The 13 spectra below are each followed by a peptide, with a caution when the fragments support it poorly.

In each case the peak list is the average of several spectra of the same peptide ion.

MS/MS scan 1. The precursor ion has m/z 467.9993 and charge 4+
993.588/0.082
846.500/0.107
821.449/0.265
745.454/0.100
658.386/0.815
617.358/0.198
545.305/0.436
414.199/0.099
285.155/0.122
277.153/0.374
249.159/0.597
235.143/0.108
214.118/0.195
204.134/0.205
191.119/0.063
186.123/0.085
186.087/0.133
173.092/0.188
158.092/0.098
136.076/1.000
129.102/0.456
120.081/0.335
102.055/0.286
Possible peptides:
1) VNAEYVEAFTKGEVKGK (prob. 0.99)
Fragment annotation:
immonium Y: 136.076
y7+++: 249.159
y1-H2O: 129.102
immonium F: 120.081
immonium E: 102.055
y2: 204.134
y6: 617.358
b2: 214.118
NA internal: 186.087
b3: 285.155
y8: 846.500
y7: 745.454
b4: 414.199
NA-CO internal: 158.092
a2: 186.123
y9: 993.588

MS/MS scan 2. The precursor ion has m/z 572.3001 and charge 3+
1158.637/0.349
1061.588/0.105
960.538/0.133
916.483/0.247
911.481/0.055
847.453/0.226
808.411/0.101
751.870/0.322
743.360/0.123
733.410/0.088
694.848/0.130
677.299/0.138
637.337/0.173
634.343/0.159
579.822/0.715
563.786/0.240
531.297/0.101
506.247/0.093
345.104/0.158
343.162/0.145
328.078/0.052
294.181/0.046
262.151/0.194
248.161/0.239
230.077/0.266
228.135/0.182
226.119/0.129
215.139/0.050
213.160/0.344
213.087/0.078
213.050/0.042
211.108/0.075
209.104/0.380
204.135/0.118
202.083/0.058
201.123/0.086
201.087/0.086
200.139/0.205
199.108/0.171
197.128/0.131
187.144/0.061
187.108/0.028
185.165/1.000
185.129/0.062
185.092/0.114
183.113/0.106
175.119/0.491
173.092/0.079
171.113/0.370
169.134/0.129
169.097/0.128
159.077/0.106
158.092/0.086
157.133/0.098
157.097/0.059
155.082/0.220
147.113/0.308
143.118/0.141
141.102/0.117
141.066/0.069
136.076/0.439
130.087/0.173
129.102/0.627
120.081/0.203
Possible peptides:
1) VLNDDPTLNVKEETK (prob. 0.99)
Fragment annotation:
a2: 185.165
y10++: 579.822
y1-H2O: 129.102
PT-CO internal: 171.113
y10: 1158.637
b2: 213.160
y13++: 751.870
y1: 147.113
ND internal: 230.077
y2: 248.161
y7: 847.453
LN-CO internal: 200.139
LN internal: 228.135
y1-NH3: 130.087
y11++: 637.337
PT internal: 199.108
y5: 634.343
NDD internal: 345.104
LND internal: 343.162
y8: 960.538
TL-H2O internal: 197.128
y12++: 694.848
y13-NH3++: 743.360
DP-CO internal: 185.092
y9: 1061.588
y14++: 808.411
y9++: 531.297
y4: 506.247
y6: 733.410
DP internal: 213.087
TL-CO internal: 187.144
ND-CO internal: 202.083
TL internal: 215.139

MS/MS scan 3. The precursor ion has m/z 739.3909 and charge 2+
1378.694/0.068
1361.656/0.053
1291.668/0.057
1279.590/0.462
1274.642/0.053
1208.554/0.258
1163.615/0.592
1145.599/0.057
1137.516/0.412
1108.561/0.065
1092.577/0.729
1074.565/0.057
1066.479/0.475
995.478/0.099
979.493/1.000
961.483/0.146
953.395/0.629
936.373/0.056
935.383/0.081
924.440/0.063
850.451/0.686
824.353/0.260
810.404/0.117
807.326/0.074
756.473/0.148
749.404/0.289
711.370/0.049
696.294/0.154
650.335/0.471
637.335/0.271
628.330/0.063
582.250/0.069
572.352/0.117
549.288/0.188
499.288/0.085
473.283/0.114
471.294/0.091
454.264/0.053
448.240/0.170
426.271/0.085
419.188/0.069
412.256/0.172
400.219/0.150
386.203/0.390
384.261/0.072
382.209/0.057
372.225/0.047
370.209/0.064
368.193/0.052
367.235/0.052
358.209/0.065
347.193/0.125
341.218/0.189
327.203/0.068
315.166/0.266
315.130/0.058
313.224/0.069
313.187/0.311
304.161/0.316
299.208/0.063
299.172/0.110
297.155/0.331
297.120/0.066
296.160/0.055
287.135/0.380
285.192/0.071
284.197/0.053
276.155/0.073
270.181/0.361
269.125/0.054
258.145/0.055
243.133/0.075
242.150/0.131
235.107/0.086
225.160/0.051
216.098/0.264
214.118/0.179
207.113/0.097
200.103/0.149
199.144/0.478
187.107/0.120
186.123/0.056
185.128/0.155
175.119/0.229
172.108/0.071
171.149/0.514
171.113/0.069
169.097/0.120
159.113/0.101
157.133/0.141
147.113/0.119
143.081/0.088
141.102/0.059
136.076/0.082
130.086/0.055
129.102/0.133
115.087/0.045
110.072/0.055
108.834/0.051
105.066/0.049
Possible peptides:
1) VSQALETVTTTAEK (prob. 0.99)
Fragment annotation:
y9: 979.493
y10: 1092.577
y8: 850.451
y11: 1163.615
y6: 650.335
b4: 386.203
SQA internal: 287.135
b3-H2O: 297.155
QAL internal: 313.187
y7: 749.404
y12-H2O++: 637.335
b3: 315.166
SQ internal: 216.098
y5: 549.288
y4: 448.240
AL internal: 185.128
SQAL internal: 400.219
QA internal: 200.103
y9-H2O: 961.483
AL-CO internal: 157.133
y1-H2O: 129.102
y3: 347.193
b2: 187.107
b2-H2O: 169.097
y1: 147.113
a2: 159.113
a5: 471.294
b5: 499.288
LE internal: 243.133
y2: 276.155
QA-CO internal: 172.108
y13: 1378.694
a4: 358.209
b6: 628.330
y12: 1291.668
y10-H2O: 1074.565
y11-H2O: 1145.599
y2-H2O: 258.145
y1-NH3: 130.086
SQA-H2O internal: 269.125
y12-NH3: 1274.642
b4-H2O: 368.193
b7-H2O: 711.370

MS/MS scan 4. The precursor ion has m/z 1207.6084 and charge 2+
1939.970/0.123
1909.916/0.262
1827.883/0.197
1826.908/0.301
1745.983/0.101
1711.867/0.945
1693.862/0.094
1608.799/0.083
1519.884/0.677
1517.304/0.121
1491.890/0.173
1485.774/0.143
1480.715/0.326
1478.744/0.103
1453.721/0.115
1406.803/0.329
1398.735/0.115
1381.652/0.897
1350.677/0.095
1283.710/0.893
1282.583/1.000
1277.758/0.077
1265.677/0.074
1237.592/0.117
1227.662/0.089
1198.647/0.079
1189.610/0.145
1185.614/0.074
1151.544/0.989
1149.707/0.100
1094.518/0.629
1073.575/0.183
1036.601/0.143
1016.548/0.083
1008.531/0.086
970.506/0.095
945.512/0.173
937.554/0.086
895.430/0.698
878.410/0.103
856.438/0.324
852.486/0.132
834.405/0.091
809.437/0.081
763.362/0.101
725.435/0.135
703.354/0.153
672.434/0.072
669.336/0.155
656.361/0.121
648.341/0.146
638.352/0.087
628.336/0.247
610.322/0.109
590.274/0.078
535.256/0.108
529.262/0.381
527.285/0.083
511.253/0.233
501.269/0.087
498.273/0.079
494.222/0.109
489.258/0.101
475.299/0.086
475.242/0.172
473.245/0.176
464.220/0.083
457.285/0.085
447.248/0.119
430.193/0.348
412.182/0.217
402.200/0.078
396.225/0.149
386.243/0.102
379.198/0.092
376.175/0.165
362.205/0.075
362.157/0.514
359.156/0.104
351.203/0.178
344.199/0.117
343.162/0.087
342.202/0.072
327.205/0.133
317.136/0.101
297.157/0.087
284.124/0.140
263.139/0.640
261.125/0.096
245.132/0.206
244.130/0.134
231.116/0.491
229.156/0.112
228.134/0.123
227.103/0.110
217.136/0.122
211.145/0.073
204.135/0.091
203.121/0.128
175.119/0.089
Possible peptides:
1) VMMLLDPESDPLGAGYHIIQSK (prob. 0.99)
Fragment annotation:
y16: 1711.867
y12: 1283.710
b3: 362.157
b2: 231.116
y16++: 856.438
y10: 1073.575
MLLD internal: 473.245
y8: 945.512
b4: 475.242
MML internal: 376.175
b6: 703.354
PLGAG internal: 396.225
y14: 1485.774
y6: 725.435
a2: 203.121
a4: 447.248
y3-H2O: 344.199
y13: 1398.735
MMLL internal: 489.258
y16-H2O: 1693.862
y4-H2O: 457.285
y9: 1016.548
y3: 362.205
LLD internal: 342.202

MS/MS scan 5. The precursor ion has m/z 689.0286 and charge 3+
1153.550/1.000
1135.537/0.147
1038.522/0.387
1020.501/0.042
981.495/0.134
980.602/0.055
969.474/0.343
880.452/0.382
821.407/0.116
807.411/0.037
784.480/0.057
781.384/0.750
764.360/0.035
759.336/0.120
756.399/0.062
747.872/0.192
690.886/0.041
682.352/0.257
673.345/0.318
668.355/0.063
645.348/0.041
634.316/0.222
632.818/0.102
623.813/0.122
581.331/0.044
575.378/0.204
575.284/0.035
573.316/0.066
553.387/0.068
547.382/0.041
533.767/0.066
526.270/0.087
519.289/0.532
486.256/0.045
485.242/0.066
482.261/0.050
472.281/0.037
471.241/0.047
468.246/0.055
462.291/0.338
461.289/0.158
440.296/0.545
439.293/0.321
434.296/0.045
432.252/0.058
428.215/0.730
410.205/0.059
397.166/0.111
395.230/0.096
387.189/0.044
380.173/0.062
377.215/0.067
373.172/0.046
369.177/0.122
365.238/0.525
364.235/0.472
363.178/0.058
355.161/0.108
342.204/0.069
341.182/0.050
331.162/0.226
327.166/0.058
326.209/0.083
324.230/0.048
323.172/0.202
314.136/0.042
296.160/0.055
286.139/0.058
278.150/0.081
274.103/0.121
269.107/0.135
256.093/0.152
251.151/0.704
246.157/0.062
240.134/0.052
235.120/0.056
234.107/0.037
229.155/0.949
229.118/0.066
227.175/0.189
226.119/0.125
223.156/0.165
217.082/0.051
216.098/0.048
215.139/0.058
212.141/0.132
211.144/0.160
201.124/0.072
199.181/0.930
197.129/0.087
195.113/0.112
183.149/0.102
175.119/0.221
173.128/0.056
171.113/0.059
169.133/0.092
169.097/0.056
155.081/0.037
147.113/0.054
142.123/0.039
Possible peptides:
1) VHYTGKLIDGTVFDSSVAR (prob. 0.99)
Fragment annotation:
y11: 1153.550
y7: 781.384
y5: 519.289
y10: 1038.522
y8: 880.452
y6: 634.316
y1: 175.119
DGT-H2O internal: 256.093
y11-H2O: 1135.537
y9: 981.495
DGT internal: 274.103
LID internal: 342.204
b6-H2O: 668.355
y2: 246.157
IDG internal: 286.139
y4: 432.252
DGTV internal: 373.172
IDGT internal: 387.189
y7-NH3: 764.360

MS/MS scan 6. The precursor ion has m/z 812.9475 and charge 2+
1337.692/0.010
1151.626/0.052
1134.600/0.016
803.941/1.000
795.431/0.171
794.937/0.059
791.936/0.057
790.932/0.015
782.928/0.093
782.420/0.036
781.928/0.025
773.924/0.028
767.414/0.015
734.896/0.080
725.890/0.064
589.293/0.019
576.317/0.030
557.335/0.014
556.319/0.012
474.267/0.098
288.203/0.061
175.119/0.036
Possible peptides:
1) VQTARPNRIN[Deamidated]GEIR (prob. 0.90)
Fragment annotation:
precursor-H2O++: 803.941
y4: 474.267
b13++: 725.890
y2: 288.203
b10: 1151.626
y1: 175.119
b10++: 576.317
y5: 589.293
b10-NH3: 1134.600
b7: 767.414
b5: 556.319
b12: 1337.692

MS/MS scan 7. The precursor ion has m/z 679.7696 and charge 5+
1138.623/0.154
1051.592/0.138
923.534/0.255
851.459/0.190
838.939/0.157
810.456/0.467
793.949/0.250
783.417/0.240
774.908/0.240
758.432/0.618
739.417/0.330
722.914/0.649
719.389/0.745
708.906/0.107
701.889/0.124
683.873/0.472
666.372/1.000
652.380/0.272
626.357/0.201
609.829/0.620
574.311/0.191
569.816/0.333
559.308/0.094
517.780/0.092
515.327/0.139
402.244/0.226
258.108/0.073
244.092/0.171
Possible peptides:
1) VKGN[Deamidated]GVNQHVLAILAADQQADLSQLASHIGGLR (prob. 0.80)
2) VKGNGVN[Deamidated]QHVLAILAADQQADLSQLASHIGGLR (prob. 0.15)
Too few site-determining ions to place the modification firmly.
Fragment annotation, assuming the first:
b13++: 666.372
y14++: 719.389
b14++: 722.914
b12++: 609.829
b15++: 758.432
y13++: 683.873
y8: 810.456
y11++: 569.816
y7: 739.417
y6: 652.380
y9: 923.534
b16++: 793.949
y15-NH3++: 774.908
y15++: 783.417
y4: 402.244
y12++: 626.357
b11++: 574.311
b17++: 851.459
DQ internal: 244.092
y16-NH3++: 838.939
y11: 1138.623
y5: 515.327
y10: 1051.592
AAD internal: 258.108

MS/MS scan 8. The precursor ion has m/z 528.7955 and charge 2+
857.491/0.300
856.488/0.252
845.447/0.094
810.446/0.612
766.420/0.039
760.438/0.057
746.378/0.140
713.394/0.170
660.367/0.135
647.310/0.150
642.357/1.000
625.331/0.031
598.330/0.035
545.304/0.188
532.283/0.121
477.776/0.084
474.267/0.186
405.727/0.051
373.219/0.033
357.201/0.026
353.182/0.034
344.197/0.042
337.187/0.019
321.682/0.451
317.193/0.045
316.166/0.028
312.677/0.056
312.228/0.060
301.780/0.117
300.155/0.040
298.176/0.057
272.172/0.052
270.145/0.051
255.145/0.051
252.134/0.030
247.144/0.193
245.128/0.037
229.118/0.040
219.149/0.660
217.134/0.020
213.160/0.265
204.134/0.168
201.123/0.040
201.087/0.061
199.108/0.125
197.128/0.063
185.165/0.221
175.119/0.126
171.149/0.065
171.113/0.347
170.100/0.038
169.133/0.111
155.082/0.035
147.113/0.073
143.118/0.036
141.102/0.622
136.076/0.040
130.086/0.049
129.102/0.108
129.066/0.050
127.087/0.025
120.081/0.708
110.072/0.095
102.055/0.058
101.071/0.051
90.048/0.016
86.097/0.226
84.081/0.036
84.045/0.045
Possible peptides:
1) VFPAPATTPR (prob. 0.99)
Fragment annotation:
y6: 642.357
immonium F: 120.081
a2: 219.149
y8: 810.446
y6++: 321.682
TP-CO internal: 171.113
b2: 247.144
y5: 545.304
y4: 474.267
y7: 713.394
y1: 175.119
TP internal: 199.108
y6-H2O++: 312.677
y2: 272.172
y8++: 405.727
PAT internal: 270.145
y2-NH3: 255.145
b3: 344.197
TTP internal: 300.155
FP internal: 245.128
y3: 373.219
y6-NH3: 625.331
PAT-H2O internal: 252.134
FPA internal: 316.166
y7++: 357.201
FP-CO internal: 217.134
PAPA internal: 337.187

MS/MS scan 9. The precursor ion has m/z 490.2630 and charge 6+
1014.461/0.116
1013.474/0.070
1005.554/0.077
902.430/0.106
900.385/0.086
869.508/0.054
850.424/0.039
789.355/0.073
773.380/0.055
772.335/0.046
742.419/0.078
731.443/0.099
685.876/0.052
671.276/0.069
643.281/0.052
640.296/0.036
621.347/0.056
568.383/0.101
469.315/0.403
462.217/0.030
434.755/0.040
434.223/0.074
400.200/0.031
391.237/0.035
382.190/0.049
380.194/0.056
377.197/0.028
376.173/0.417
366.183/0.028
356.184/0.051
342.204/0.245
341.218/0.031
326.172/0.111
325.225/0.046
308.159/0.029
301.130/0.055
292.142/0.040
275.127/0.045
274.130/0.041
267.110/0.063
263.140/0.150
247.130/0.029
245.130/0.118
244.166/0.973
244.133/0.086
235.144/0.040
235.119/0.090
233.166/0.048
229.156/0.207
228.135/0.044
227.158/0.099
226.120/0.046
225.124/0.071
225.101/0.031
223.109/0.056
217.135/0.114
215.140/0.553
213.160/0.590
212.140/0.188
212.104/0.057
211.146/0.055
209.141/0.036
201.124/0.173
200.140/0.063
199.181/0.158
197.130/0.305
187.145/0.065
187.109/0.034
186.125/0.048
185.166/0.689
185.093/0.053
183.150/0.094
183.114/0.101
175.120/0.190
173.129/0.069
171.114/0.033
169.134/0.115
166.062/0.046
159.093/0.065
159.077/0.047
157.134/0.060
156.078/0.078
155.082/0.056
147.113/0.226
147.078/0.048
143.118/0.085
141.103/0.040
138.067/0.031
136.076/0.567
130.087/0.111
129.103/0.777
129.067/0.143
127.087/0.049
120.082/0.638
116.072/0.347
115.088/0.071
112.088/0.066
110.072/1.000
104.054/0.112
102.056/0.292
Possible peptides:
1) VLEITGPHSYEQVLEHVHHYVPKPK (prob. 0.99)
Fragment annotation:
immonium H: 110.072
y2: 244.166
y1-H2O: 129.103
a2: 185.166
b2: 213.160
immonium Y: 136.076
y4: 469.315
immonium E: 102.056
b3: 342.204
y1: 147.113
y1-NH3: 130.087
y5: 568.383
y6: 731.443
y12++: 742.419
y8: 1005.554
y10++: 621.347
LEH internal: 380.194
y11++: 685.876
VPK internal: 325.225
GPH internal: 292.142
y7++: 434.755
HYV internal: 400.200
QVL internal: 341.218
EHV internal: 366.183

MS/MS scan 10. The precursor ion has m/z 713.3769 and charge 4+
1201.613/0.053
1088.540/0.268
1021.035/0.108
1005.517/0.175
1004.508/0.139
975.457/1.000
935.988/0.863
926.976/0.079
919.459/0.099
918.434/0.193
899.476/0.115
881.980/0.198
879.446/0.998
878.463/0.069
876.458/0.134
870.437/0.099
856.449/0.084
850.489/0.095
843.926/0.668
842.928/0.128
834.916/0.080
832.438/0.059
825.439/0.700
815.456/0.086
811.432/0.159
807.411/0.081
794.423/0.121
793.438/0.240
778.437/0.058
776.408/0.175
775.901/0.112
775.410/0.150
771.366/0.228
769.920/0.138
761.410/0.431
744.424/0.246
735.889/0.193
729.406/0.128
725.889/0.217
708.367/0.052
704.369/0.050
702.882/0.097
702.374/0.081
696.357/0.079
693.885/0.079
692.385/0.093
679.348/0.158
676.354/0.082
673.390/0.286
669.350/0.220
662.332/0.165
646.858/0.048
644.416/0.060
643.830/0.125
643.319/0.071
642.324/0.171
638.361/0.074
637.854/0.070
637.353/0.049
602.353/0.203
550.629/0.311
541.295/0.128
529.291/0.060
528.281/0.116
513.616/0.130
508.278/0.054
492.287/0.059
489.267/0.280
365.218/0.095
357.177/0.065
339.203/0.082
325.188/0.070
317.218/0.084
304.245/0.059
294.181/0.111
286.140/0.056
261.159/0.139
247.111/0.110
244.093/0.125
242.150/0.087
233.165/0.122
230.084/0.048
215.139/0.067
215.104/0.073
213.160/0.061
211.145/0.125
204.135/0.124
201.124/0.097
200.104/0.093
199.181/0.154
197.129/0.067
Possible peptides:
1) VM[Oxidation]EEILALRHELAQLLGFENYAFK (prob. 0.99)
Fragment annotation:
y8: 975.457
b14++: 825.439
b13++: 761.410
b14+++: 550.629
y9: 1088.540
y6: 771.366
b11++: 669.350
b12++: 725.889
b15++: 881.980
y7: 918.434
y5: 642.324
y4: 528.281
y2: 294.181
b2: 247.111
y3: 365.218
y5 13C: 643.319
y4 13C: 529.291

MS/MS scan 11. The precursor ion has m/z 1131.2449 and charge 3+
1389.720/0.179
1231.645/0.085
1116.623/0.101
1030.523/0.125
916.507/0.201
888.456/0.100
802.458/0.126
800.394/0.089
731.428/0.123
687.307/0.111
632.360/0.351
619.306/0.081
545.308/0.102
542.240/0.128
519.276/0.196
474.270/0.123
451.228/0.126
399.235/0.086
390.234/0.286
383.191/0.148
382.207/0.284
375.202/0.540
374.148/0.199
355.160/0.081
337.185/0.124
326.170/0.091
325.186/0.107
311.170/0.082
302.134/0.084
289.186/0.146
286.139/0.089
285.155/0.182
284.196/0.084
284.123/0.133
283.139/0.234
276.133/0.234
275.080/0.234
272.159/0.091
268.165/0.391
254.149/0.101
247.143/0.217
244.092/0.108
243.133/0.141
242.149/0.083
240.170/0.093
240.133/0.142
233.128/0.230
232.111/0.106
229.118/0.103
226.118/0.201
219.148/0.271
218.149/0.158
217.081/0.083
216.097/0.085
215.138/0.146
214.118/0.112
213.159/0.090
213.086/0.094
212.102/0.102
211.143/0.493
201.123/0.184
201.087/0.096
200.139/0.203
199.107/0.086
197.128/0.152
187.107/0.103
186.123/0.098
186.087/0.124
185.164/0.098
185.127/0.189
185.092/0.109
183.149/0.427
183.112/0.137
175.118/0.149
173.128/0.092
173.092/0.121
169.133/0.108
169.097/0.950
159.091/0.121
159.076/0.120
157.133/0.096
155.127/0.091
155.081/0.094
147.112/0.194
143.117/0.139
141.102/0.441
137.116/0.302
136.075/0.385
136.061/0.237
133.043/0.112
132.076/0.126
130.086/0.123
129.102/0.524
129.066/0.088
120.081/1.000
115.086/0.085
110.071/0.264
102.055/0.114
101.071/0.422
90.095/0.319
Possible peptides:
1) VFQVAKENNFALPAVN[Deamidated]C[Carbamidomethyl]VGTDSINAVLETAAK (prob. 0.85)
2) VFQVAKENN[Deamidated]FALPAVNC[Carbamidomethyl]VGTDSINAVLETAAK (prob. 0.05)
3) VFQVAKEN[Deamidated]NFALPAVNC[Carbamidomethyl]VGTDSINAVLETAAK (prob. 0.05)
Too few site-determining ions to place the modification firmly.
Fragment annotation, assuming the first:
immonium F: 120.081
b3: 375.202
y1-H2O: 129.102
immonium Q: 101.071
PAV internal: 268.165
y6: 632.360
y4: 390.234
a2: 219.148
b2: 247.143
y2-H2O: 200.139
y5: 519.276
y1: 147.112
y2-NH3: 201.123
NAV internal: 285.155
y14: 1389.720
y2: 218.149
PAVN[Deamidated] internal: 383.191
y3: 289.186
ETA-H2O internal: 284.123
b9: 1030.523
b4: 474.270
y7: 731.428
y1-NH3: 130.086
immonium E: 102.055
immonium C(cam): 133.043
y4-NH3++: 187.107
b5: 545.308
y11: 1116.623
y3-NH3: 272.159
AVN[Deamidated] internal: 286.139
y12: 1231.645
ETA internal: 302.134
AVL internal: 284.196

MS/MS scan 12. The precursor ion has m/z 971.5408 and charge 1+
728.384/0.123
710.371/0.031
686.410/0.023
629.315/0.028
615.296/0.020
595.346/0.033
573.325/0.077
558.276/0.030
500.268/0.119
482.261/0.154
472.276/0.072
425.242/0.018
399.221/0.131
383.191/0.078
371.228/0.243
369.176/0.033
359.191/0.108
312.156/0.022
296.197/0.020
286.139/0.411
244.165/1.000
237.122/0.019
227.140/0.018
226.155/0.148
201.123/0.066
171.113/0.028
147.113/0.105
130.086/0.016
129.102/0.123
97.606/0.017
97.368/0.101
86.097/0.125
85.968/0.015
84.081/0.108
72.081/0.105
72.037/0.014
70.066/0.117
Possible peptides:
1) VADITLDPK (prob. 0.99)
Fragment annotation:
y2: 244.165
b3: 286.139
a4: 371.228
b5-H2O: 482.261
y2-H2O: 226.155
b4: 399.221
immonium L/I: 86.097
y1-H2O: 129.102
b7: 728.384
b5: 500.268
immonium P: 70.066
immonium K-NH3: 84.081
y3: 359.191
y1: 147.113
immonium V: 72.081
y5: 573.325
y4: 472.276
b6-H2O: 595.346
b7-H2O: 710.371
b2: 171.113
y6: 686.410

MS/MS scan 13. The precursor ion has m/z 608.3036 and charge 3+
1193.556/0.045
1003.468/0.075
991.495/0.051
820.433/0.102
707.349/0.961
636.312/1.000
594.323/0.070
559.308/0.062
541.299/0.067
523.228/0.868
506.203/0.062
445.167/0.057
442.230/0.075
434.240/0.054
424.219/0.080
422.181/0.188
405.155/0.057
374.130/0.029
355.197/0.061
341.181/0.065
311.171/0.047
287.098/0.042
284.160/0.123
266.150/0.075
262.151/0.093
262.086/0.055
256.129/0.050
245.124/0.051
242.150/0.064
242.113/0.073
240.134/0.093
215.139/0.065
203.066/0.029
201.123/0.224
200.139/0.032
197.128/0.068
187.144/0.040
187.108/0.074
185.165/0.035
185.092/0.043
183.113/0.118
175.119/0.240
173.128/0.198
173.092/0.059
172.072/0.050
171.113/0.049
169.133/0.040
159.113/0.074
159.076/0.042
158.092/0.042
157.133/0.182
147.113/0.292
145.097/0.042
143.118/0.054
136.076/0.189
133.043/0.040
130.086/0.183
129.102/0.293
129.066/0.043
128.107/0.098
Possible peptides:
1) VTTASVASDGNLAITC[Carbamidomethyl]SR (prob. 0.99)
Fragment annotation:
y5: 636.312
y6: 707.349
y4: 523.228
y1: 175.119
b2: 201.123
a2: 173.128
y3: 422.181
b3-H2O: 284.160
b2-H2O: 183.113
y7: 820.433
y2: 262.151
b11: 1003.468
b5-H2O: 442.230
SV-CO internal: 159.113
SV internal: 187.108
IT-H2O internal: 197.128
b6-H2O: 541.299
IT internal: 215.139
b6: 559.308
y4-NH3: 506.203
b4-H2O: 355.197
TA internal: 173.092
y3-NH3: 405.155
TC[Carbamidomethyl] internal: 262.086
VA-CO internal: 143.118
y9: 991.495
y2-NH3: 245.124
GN internal: 172.072
VA internal: 171.113
y11: 1193.556
y1-NH3: 158.092
TA-CO internal: 145.097
AS internal: 159.076
DGN internal: 287.098
IT-CO internal: 187.144
immonium C(cam): 133.043
SDGN internal: 374.130
SD internal: 203.066

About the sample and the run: The sample material stems from Escherichia coli. Ion dissociation was performed by HCD.